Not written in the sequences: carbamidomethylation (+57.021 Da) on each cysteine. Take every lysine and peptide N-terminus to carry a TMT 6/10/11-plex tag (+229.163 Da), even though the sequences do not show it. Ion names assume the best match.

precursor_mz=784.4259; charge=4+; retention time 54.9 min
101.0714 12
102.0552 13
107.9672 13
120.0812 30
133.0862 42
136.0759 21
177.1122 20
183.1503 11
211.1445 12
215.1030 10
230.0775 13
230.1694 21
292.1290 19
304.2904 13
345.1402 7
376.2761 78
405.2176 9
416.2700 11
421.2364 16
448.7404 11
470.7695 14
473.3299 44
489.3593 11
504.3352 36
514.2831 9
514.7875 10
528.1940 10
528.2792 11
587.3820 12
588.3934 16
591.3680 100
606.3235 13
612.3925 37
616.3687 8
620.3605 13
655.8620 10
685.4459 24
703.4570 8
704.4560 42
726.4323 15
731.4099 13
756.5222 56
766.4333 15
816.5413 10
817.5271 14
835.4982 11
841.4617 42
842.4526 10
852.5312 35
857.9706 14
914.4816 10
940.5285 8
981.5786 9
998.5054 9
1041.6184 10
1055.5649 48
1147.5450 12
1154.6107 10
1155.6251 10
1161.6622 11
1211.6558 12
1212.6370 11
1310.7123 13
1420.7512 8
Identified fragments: y1 at 376.2761; y2 at 504.3352; y3 at 591.3680; y4 at 704.4560; y5 at 817.5271; y8 at 1161.6622; y10 at 1420.7512; b2 at 416.2700; b4 at 612.3925; b5 at 726.4323; b6 at 841.4617; b7 at 940.5285; b8 at 1055.5649; b9 at 1154.6107; b10 at 1211.6558; b11 at 1310.7123; internal DV at 215.1030; internal ND at 230.0775; internal YQ at 292.1290; internal QSE at 345.1402; Imm-Q at 101.0714; Imm-E at 102.0552; Imm-Y at 136.0759; cleaved tag at 230.1694
Peptide: VSPVNDVDVGVYQLMQSEQLLSQK (99%)
Calculated monoisotopic mass: 3133.6735 Da; Precursor error: +0.3 ppm; Cleavages seen: 16 of 23; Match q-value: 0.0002; Order taken from the database: V1-S2, P3-V4, Y12-L14, M15-Q16, S17-Q19

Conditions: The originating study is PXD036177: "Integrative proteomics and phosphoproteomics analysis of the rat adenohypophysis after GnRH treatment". Taxonomy: Rattus norvegicus. Experimental condition: material: adenohypophysis; multiplexed conditions: negative control and GnRH (gonadorelin) treated. The proteins were cleaved with trypsin. Peptides were fragmented with HCD and the spectra were recorded on Q Exactive HF.